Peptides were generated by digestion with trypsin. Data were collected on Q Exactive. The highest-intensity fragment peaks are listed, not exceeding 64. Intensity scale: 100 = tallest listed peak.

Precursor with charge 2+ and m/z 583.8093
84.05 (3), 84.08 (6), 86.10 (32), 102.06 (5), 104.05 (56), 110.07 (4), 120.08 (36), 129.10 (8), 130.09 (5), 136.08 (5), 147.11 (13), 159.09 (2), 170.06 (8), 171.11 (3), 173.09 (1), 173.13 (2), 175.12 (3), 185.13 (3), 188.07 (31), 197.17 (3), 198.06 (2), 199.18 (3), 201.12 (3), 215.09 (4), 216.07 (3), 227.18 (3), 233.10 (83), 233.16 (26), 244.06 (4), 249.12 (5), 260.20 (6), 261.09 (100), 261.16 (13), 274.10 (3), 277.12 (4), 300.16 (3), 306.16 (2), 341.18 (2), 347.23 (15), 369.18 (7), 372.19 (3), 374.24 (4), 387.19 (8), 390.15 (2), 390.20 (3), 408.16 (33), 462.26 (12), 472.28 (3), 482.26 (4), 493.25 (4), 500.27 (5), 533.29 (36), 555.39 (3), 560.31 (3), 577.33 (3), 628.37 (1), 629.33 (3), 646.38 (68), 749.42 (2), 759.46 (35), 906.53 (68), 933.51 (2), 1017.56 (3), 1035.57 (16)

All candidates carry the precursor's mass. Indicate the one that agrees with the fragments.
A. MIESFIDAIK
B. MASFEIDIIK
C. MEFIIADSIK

C fits best. b and y ions that find a matching peak: 3 for A, 3 for B and 11 for C.

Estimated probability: 99%
Labelled peaks:
- 147.11: y1
- 260.20: y2
- 347.23: y3
- 462.26: y4
- 533.29: y5
- 646.38: y6
- 759.46: y7
- 906.53: y8
- 1035.57: y9
- 261.09: b2
- 408.16: b3
- 129.10: y1-H2O
- 130.09: y1-NH3
- 628.37: y6-H2O
- 1017.56: y9-H2O
- 390.15: b3-H2O
- 233.10: a2
- 173.13: int(SI-CO)
- 185.13: int(IA)
- 199.18: int(II-CO)
- 201.12: int(SI)
- 227.18: int(II)
- 233.16: int(FI-CO)
- 249.12: int(EF-CO)
- 261.16: int(FI)
- 274.10: int(ADS)
- 277.12: int(EF)
- 300.16: int(IAD)
- 372.19: int(EFI-H2O)
- 374.24: int(FII)
- 387.19: int(IADS)
- 390.20: int(EFI)
- 84.05: imm(E-H2O)
- 84.08: imm(K-NH3)
- 86.10: imm(L/I)
- 102.06: imm(E)
- 104.05: imm(M)
- 120.08: imm(F)